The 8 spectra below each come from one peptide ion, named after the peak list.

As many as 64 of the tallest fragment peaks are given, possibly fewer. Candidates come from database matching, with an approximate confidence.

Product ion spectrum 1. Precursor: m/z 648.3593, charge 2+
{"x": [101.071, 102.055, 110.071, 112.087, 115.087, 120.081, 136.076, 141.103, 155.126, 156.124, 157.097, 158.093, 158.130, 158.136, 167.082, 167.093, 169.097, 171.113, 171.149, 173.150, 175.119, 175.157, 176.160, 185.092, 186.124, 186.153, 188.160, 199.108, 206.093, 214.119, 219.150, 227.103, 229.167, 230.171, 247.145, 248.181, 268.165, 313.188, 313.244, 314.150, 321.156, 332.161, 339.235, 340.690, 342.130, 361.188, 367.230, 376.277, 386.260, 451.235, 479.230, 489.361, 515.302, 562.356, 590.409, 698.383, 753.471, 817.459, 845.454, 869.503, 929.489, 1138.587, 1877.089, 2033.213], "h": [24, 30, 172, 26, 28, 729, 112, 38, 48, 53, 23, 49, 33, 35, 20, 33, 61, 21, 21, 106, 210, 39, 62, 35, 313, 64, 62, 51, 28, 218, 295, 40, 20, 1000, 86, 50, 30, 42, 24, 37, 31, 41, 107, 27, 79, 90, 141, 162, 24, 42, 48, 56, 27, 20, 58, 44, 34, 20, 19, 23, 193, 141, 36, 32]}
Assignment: [TMT6plex]-HPSFFLYR (probable, 95%)
Species: Homo sapiens
Observed mass: 1294.704 Da
Residues the ladder does not order: P2-F4, L6-Y7
Fragment assignments: 175.119 [y1] | 929.489 [y7] | 367.230 [b1] | 698.383 [b4] | 845.454 [b5] | 158.093 [y1-NH3] | 321.156 [y2-NH3] | 340.690 [b4-H2O(2+)] | 339.235 [a1] | 817.459 [a5] | 314.150 [PSF-H2O internal] | 332.161 [PSF internal] | 479.230 [PSFF internal] | 110.071 [imm. H] | 112.087 [imm. R-NH3] | 120.081 [imm. F] | 136.076 [imm. Y] | 230.171 [whole tag]

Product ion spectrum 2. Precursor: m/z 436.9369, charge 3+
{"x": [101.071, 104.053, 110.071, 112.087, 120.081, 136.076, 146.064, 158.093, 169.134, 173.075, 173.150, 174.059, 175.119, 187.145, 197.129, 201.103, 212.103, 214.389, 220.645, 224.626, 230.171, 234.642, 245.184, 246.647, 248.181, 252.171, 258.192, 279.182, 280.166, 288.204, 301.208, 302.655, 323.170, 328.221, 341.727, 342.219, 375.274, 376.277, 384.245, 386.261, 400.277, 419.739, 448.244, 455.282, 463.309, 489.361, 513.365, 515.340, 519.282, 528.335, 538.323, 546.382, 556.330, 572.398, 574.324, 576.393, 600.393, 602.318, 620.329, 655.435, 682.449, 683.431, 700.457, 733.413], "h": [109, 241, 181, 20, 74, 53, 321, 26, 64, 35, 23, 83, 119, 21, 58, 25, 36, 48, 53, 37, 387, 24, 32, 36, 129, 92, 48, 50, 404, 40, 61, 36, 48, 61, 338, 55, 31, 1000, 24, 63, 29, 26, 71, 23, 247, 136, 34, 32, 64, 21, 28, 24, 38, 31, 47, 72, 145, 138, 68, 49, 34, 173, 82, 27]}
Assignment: [TMT6plex]-AM[Oxidation]ATLLSK[TMT6plex] (confident, 99%)
Species: Homo sapiens
Observed mass: 1307.789 Da
Residues the ladder does not order: none
Fragment assignments: 376.277 [y1] | 463.309 [y2] | 576.393 [y3] | 301.208 [b1] | 448.244 [b2] | 519.282 [b3] | 620.329 [b4] | 733.413 [b5] | 384.245 [b2-CH4SO] | 455.282 [b3-CH4SO] | 556.330 [b4-CH4SO] | 602.318 [b4-H2O] | 328.221 [TLL internal] | 104.053 [imm. M] | 230.171 [whole tag]

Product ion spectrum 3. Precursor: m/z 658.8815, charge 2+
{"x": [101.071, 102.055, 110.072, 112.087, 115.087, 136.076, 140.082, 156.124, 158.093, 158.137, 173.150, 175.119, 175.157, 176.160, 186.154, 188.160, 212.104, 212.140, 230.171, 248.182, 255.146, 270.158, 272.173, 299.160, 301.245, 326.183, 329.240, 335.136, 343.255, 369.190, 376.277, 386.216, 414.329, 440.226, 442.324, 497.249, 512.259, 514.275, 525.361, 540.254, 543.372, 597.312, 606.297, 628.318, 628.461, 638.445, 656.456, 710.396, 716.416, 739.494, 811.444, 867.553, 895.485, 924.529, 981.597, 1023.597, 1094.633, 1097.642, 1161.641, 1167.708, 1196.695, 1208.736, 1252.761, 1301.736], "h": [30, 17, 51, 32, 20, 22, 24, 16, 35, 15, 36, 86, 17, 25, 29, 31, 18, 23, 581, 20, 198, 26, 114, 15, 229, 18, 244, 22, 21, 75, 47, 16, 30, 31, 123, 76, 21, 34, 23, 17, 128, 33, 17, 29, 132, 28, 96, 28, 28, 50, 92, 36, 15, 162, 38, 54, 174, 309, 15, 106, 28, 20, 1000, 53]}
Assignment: [TMT6plex]-VITIM[Oxidation]QNPR (confident, 99%)
Species: Homo sapiens
Observed mass: 1315.748 Da
Residues the ladder does not order: none
Fragment assignments: 175.119 [y1] | 272.173 [y2] | 386.216 [y3] | 514.275 [y4] | 329.240 [b1] | 442.324 [b2] | 543.372 [b3] | 656.456 [b4] | 158.093 [y1-NH3] | 255.146 [y2-NH3] | 369.190 [y3-NH3] | 497.249 [y4-NH3] | 597.312 [y5-CH4SO] | 710.396 [y6-CH4SO] | 811.444 [y7-CH4SO] | 924.529 [y8-CH4SO] | 525.361 [b3-H2O] | 638.445 [b4-H2O] | 739.494 [b5-CH4SO] | 867.553 [b6-CH4SO] | 981.597 [b7-CH4SO] | 301.245 [a1] | 414.329 [a2] | 628.461 [a4] | 101.071 [imm. Q] | 112.087 [imm. R-NH3] | 230.171 [whole tag]

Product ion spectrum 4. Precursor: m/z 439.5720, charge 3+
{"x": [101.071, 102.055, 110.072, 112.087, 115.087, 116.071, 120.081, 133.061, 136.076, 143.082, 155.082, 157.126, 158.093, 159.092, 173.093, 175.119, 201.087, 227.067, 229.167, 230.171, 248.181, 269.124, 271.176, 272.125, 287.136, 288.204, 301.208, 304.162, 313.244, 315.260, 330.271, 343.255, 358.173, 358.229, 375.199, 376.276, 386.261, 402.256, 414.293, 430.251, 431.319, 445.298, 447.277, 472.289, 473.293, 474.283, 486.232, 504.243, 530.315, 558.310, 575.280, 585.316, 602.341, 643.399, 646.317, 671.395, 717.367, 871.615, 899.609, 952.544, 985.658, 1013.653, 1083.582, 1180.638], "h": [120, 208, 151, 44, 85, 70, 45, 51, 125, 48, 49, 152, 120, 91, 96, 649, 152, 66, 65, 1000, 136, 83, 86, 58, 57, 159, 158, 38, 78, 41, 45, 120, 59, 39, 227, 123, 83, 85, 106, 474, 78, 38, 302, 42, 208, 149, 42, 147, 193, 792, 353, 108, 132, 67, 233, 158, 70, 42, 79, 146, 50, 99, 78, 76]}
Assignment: [TMT6plex]-AEQLAAEAER (confident, 99%)
Species: Homo sapiens
Observed mass: 1315.694 Da
Residues the ladder does not order: none
Fragment assignments: 175.119 [y1] | 304.162 [y2] | 375.199 [y3] | 504.243 [y4] | 575.280 [y5] | 646.317 [y6] | 301.208 [b1] | 430.251 [b2] | 558.310 [b3] | 671.395 [b4] | 158.093 [y1-NH3] | 287.136 [y2-NH3] | 358.173 [y3-NH3] | 486.232 [y4-H2O] | 402.256 [a2] | 530.315 [a3] | 643.399 [a4] | 115.087 [AA-CO internal] | 143.082 [AA internal] | 173.093 [AE-CO internal] | 201.087 [AE internal] | 272.125 [AAE internal] | 101.071 [imm. Q] | 102.055 [imm. E] | 112.087 [imm. R-NH3] | 230.171 [whole tag]

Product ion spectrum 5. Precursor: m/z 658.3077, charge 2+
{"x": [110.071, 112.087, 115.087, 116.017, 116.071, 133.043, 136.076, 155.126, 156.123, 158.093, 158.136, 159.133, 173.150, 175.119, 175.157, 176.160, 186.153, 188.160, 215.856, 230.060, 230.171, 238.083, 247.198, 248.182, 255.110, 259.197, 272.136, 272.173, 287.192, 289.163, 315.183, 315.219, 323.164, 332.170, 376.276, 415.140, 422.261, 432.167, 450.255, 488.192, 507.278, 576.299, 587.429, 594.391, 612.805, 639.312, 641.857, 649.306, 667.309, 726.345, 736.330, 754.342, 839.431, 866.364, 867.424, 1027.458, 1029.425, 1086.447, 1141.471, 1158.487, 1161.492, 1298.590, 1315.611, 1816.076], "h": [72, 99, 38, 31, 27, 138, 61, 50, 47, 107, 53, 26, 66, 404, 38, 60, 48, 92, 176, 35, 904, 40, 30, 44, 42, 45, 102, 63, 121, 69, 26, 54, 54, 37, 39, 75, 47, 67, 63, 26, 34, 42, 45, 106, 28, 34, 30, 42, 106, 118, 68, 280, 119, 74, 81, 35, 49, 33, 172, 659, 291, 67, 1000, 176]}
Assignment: [TMT6plex]-GYGC[Carbamidomethyl]SIC[Carbamidomethyl]NR (confident, 99%)
Species: Homo sapiens
Observed mass: 1314.601 Da
Residues the ladder does not order: none
Fragment assignments: 175.119 [y1] | 289.163 [y2] | 649.306 [y5] | 866.364 [y7] | 1029.425 [y8] | 287.192 [b1] | 450.255 [b2] | 507.278 [b3] | 667.309 [b4] | 754.342 [b5] | 867.424 [b6] | 1027.458 [b7] | 158.093 [y1-NH3] | 272.136 [y2-NH3] | 432.167 [y3-NH3] | 736.330 [b5-H2O] | 259.197 [a1] | 422.261 [a2] | 639.312 [a4] | 726.345 [a5] | 839.431 [a6] | 1315.611 [p] | 112.087 [imm. R-NH3] | 133.043 [imm. C(cam)] | 136.076 [imm. Y] | 230.171 [whole tag]

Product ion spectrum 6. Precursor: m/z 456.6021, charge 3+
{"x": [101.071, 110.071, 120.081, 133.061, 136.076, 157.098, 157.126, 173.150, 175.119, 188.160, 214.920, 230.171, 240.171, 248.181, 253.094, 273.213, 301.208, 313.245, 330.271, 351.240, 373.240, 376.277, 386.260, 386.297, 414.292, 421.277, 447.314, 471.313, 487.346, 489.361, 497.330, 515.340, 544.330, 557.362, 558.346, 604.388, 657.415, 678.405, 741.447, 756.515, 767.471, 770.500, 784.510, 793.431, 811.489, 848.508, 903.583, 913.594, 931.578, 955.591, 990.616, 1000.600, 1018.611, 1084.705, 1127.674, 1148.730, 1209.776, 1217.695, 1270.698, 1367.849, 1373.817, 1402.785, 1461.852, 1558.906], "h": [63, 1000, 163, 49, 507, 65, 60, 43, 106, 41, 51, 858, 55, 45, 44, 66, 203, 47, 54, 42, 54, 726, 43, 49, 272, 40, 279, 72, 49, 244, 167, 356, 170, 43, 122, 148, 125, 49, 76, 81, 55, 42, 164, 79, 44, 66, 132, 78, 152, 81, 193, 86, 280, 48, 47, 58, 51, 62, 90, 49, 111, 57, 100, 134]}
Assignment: [TMT6plex]-ALTYDQAK[TMT6plex] (confident, 99%)
Species: Homo sapiens
Observed mass: 1366.784 Da
Residues the ladder does not order: none
Fragment assignments: 376.277 [y1] | 447.314 [y2] | 301.208 [b1] | 414.292 [b2] | 515.340 [b3] | 678.405 [b4] | 793.431 [b5] | 557.362 [y3-H2O] | 558.346 [y3-NH3] | 497.330 [b3-H2O] | 273.213 [a1] | 386.297 [a2] | 487.346 [a3] | 101.071 [imm. Q] | 136.076 [imm. Y] | 230.171 [whole tag]

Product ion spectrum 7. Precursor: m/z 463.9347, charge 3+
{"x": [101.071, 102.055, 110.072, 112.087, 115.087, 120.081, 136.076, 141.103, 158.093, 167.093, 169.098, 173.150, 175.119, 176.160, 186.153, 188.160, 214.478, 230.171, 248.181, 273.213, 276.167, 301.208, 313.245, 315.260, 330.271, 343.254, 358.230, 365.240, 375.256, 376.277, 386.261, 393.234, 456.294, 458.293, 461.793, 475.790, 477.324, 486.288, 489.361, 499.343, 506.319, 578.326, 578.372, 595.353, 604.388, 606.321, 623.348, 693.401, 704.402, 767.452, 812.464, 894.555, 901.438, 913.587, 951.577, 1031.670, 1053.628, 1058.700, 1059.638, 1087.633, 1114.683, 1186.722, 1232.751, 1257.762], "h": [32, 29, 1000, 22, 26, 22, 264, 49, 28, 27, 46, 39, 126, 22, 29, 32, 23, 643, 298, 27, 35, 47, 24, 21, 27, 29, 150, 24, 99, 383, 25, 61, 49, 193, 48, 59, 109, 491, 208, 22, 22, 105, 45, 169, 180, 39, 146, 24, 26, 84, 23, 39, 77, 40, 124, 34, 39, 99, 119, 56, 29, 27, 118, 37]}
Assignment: [TMT6plex]-AGQHYDLK[TMT6plex] (confident, 99%)
Species: Homo sapiens
Observed mass: 1388.782 Da
Residues the ladder does not order: none
Fragment assignments: 376.277 [y1] | 489.361 [y2] | 604.388 [y3] | 767.452 [y4] | 301.208 [b1] | 358.230 [b2] | 486.288 [b3] | 623.348 [b4] | 901.438 [b6] | 606.321 [b4-NH3] | 273.213 [a1] | 458.293 [a3] | 595.353 [a4] | 101.071 [imm. Q] | 110.072 [imm. H] | 136.076 [imm. Y] | 230.171 [whole tag]

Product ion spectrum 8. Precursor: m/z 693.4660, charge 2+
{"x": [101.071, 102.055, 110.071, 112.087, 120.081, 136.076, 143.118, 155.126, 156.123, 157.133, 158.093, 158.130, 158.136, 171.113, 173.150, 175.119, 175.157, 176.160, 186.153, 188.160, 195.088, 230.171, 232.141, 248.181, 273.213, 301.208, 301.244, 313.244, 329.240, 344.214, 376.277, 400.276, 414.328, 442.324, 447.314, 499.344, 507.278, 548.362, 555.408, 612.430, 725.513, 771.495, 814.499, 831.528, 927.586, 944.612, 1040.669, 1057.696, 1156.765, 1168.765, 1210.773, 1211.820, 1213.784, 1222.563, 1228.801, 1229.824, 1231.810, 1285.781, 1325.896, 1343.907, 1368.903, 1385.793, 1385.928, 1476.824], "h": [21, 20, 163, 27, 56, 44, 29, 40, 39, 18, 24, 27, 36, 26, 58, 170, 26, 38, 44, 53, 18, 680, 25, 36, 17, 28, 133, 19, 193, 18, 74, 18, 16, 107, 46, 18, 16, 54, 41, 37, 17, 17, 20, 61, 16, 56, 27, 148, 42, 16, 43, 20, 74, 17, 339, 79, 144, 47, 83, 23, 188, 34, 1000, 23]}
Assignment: [TMT6plex]-VLLGLK[TMT6plex]ER (confident, 99%)
Species: Homo sapiens
Observed mass: 1384.917 Da
Residues the ladder does not order: K6-E7
Fragment assignments: 175.119 [y1] | 831.528 [y5] | 944.612 [y6] | 1057.696 [y7] | 329.240 [b1] | 442.324 [b2] | 555.408 [b3] | 612.430 [b4] | 725.513 [b5] | 1211.820 [b7] | 158.093 [y1-NH3] | 814.499 [y5-NH3] | 927.586 [y6-NH3] | 1040.669 [y7-NH3] | 301.244 [a1] | 414.328 [a2] | 1385.928 [p] | 102.055 [imm. E] | 112.087 [imm. R-NH3] | 230.171 [whole tag]

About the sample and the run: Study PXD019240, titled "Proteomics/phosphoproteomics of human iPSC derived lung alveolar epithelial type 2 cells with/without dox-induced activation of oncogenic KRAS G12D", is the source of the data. Sample from Homo sapiens. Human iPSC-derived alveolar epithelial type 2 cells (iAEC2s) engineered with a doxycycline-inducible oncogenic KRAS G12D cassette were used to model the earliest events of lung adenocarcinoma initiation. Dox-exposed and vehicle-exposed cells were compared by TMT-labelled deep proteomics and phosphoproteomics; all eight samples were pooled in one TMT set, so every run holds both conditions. The peptides come from proteins digested with trypsin. Recorded on Q Exactive HF-X. Fragment m/z values are singly charged equivalents where a charge could be assigned, and as recorded otherwise.